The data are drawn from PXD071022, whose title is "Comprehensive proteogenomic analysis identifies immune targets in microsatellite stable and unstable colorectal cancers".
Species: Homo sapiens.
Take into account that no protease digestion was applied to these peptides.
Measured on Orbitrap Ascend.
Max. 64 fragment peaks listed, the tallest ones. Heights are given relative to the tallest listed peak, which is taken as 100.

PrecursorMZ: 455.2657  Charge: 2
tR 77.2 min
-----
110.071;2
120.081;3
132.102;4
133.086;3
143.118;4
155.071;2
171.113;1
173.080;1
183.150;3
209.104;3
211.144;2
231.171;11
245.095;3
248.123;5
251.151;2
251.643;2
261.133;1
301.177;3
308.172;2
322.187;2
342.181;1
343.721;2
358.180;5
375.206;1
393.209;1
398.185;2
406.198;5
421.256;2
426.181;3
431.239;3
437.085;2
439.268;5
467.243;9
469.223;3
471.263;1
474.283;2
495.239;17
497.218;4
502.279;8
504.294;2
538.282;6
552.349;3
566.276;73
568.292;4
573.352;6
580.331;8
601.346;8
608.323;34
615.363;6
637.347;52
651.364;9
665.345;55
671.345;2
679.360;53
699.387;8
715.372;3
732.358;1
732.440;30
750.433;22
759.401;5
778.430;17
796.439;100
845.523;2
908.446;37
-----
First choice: IPM[+15.9949]IHAVL
Posterior probability: 99%
Alternatives: nothing close
Mods: oxidation on M3 | Precursor mass error: +1.6 ppm | Intensity explained: 70% | Bonds covered: 7 of 7 | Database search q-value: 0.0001 | Source protein: ATP-dependent RNA helicase DDX24 (DDX24, Q9GZR7) | Organism: Homo sapiens | Measured neutral mass: 908.517 Da | Residues the ladder does not order: none
Peaks accounted for:
-----
110.071;2 "immonium H"
120.081;3 "n/a"
132.102;4 "y(1)"
133.086;3 "n/a"
143.118;4 "n/a"
155.071;2 "n/a"
171.113;1 "n/a"
173.080;1 "n/a"
183.150;3 "a(2)"
209.104;3 "n/a"
211.144;2 "b(2)"
231.171;11 "y(2)"
245.095;3 "n/a"
248.123;5 "n/a"
251.151;2 "n/a"
251.643;2 "n/a"
261.133;1 "n/a"
301.177;3 "n/a"
308.172;2 "internal-HAV"
322.187;2 "internal-IHA"
342.181;1 "n/a"
343.721;2 "n/a"
358.180;5 "b(3)"
375.206;1 "n/a"
393.209;1 "n/a"
398.185;2 "internal-M[+15.9949]IH"
406.198;5 "n/a"
421.256;2 "y(4)-H2O"
426.181;3 "n/a"
431.239;3 "n/a"
437.085;2 "n/a"
439.268;5 "y(4)"
467.243;9 "n/a"
469.223;3 "internal-M[+15.9949]IHA"
471.263;1 "b(4)"
474.283;2 "n/a"
495.239;17 "internal-PM[+15.9949]IH"
497.218;4 "n/a"
502.279;8 "n/a"
504.294;2 "n/a"
538.282;6 "n/a"
552.349;3 "y(5)"
566.276;73 "internal-PM[+15.9949]IHA"
568.292;4 "n/a"
573.352;6 "n/a"
580.331;8 "a(5)"
601.346;8 "n/a"
608.323;34 "b(5)"
615.363;6 "b(6)-CH4SO"
637.347;52 "n/a"
651.364;9 "a(6)"
665.345;55 "internal-PM[+15.9949]IHAV"
671.345;2 "n/a"
679.360;53 "b(6)"
699.387;8 "y(6)"
715.372;3 "n/a"
732.358;1 "n/a"
732.440;30 "y(7)-CH4SO"
750.433;22 "a(7)"
759.401;5 "n/a"
778.430;17 "b(7)"
796.439;100 "y(7)"
845.523;2 "n/a"
908.446;37 "n/a"
-----